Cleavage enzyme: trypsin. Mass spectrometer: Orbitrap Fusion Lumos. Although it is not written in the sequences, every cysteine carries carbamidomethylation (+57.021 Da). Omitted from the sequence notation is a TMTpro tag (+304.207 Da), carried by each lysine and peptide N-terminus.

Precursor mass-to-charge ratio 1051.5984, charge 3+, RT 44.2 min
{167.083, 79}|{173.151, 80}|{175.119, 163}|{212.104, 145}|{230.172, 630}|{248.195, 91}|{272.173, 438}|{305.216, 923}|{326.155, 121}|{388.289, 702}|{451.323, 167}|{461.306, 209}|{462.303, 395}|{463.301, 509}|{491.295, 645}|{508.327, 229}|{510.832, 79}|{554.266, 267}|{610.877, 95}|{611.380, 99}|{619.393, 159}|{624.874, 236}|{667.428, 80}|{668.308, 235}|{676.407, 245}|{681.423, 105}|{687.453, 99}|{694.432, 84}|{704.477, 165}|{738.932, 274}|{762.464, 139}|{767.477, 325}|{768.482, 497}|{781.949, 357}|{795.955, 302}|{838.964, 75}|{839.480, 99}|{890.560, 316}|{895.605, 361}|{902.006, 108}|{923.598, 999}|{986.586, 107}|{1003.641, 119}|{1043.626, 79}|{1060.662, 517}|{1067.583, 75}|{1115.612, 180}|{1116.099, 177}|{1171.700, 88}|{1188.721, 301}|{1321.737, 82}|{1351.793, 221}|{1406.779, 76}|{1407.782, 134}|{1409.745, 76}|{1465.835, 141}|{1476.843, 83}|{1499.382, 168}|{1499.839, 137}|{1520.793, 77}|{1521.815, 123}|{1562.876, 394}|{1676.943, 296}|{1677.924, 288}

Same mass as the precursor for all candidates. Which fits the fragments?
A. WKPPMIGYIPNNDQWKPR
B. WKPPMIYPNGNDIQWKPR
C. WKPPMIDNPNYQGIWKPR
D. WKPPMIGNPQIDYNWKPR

C fits best.

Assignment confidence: confident
Interpreted peaks: 175.119 -> y1, 212.104 -> internal-NP, 272.173 -> y2, 305.216 -> intact tag, 326.155 -> internal-PPM, 462.303 -> b2++, 463.301 -> a1, 491.295 -> b1, 510.832 -> b3++, 554.266 -> internal-PPMID, 619.393 -> internal-WK, 624.874 -> b5++, 668.308 -> internal-PPMIDN, 676.407 -> y8++, 681.423 -> b6++, 687.453 -> y3-NH3, 704.477 -> y3, 738.932 -> b7++, 781.949 -> y10++, 795.955 -> b8++, 838.964 -> y11++, 890.560 -> y4, 895.605 -> a2, 923.598 -> b2, 1003.641 -> y5, 1043.626 -> y6-NH3, 1060.662 -> y6, 1115.612 -> y16++, 1171.700 -> y7-NH3, 1188.721 -> y7, 1351.793 -> y8, 1465.835 -> y9, 1476.843 -> b7, 1562.876 -> y10, 1676.943 -> y11